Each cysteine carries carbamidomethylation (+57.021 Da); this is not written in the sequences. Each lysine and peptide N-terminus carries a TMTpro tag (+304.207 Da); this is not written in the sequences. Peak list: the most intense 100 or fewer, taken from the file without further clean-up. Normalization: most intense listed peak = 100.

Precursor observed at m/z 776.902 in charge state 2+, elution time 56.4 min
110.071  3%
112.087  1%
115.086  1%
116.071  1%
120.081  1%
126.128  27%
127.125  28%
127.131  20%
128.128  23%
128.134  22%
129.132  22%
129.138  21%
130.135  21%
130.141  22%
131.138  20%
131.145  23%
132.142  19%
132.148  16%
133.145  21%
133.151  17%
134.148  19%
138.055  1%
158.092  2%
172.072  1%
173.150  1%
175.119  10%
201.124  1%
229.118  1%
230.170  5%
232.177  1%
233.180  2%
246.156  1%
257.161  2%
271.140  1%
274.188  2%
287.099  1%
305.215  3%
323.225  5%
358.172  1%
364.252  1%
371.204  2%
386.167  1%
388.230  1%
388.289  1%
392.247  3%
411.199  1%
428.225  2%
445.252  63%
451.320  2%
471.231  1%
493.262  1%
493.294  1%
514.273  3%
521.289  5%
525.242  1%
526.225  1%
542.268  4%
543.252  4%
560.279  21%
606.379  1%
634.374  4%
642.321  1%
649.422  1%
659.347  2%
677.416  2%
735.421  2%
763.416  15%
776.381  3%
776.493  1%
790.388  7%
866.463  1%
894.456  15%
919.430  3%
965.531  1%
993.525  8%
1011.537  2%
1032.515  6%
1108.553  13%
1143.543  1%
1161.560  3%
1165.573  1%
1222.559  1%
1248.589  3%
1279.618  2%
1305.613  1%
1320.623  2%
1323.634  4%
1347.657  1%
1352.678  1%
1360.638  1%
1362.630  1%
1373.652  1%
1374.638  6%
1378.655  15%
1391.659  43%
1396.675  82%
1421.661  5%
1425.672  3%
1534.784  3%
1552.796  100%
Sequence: SELEMVN(deam)GNVR (confident)
Modifications: deamidation on N7; Elemental formula: C58[13C]7H110N16[15N]2O23S; Share of listed intensity explained: 75%; Backbone bonds with an ion: 10 of 10; From protein: Target of myb1 homolog (Chicken), isoform CRA_a (Tom1, A6JY95); Protein's organism: Rattus norvegicus; Neutral mass: 1551.789 Da; Residues the ladder does not order: none
Labelled peaks:
112.087	Imm-R-NH3
126.128	tag reporter
127.125	tag reporter
127.131	tag reporter
128.128	tag reporter
128.134	tag reporter
129.132	tag reporter
129.138	tag reporter
130.135	tag reporter
130.141	tag reporter
131.138	tag reporter
131.145	tag reporter
132.142	tag reporter
132.148	tag reporter
133.145	tag reporter
133.151	tag reporter
134.148	tag reporter
158.092	y1-NH3
175.119	y1
257.161	y2-NH3
271.140	int. GNV
274.188	y2
287.099	int. N(deam)GN
305.215	intact tag
364.252	a1
371.204	y3-NH3
386.167	int. VN(deam)GN
388.230	y3
392.247	b1
428.225	y4-NH3
445.252	y4
493.294	a2
521.289	b2
543.252	y5-NH3
560.279	y5
606.379	a3
634.374	b3
642.321	y6-NH3
659.347	y6
735.421	a4
763.416	b4
790.388	y7
866.463	a5
894.456	b5
919.430	y8
965.531	a6
993.525	b6
1032.515	y9
1108.553	b7
1143.543	y10-H2O
1161.560	y10
1165.573	b8
1279.618	b9
1552.796	prec

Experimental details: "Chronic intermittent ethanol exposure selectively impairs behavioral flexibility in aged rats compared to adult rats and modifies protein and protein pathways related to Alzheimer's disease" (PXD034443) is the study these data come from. The sample was taken from Rattus norvegicus. Experimental condition: material: hippocampus; time: young adult (8 weeks old at start); tmt mix: ethanol gavage and water gavage rats; fraction: 10. Digestion: trypsin. MS used: Q Exactive HF.